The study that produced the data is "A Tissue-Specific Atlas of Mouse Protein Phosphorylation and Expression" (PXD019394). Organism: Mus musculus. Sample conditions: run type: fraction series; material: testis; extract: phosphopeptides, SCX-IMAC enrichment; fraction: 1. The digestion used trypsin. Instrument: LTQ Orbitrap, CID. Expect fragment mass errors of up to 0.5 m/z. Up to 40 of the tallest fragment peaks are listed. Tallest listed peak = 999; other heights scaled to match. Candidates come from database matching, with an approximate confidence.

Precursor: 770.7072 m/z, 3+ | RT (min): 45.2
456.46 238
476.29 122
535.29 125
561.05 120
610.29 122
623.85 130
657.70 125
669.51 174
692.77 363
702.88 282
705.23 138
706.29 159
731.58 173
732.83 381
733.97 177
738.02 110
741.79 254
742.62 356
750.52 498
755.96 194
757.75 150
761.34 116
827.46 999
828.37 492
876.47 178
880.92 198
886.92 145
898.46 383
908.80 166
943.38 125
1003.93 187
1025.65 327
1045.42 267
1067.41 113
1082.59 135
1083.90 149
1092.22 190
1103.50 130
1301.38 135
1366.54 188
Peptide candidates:
- YGKDATNVGDEGGFAPNILENK selected as M+1 (confidence 0.55)
- something else (confidence 0.45)
Neutral mass: 2309.100 Da (M+1 peak)
Peak annotations:
456.46 238 ?
476.29 122 ?
535.29 125 b5+
561.05 120 ?
610.29 122 ?
623.85 130 b13-H2O++
657.70 125 ?
669.51 174 ?
692.77 363 ?
702.88 282 ?
705.23 138 ?
706.29 159 b14++
731.58 173 ?
732.83 381 b15-H2O++
733.97 177 ?
738.02 110 ?
741.79 254 b15++
742.62 356 ?
750.52 498 b7+
755.96 194 ?
757.75 150 ?
761.34 116 ?
827.46 999 y7+
828.37 492 y7+ isotope
876.47 178 ?
880.92 198 ?
886.92 145 ?
898.46 383 y8+
908.80 166 ?
943.38 125 ?
1003.93 187 ?
1025.65 327 ?
1045.42 267 y9+ or y20++
1067.41 113 ?
1082.59 135 ?
1083.90 149 ?
1092.22 190 ?
1103.50 130 ?
1301.38 135 ?
1366.54 188 ?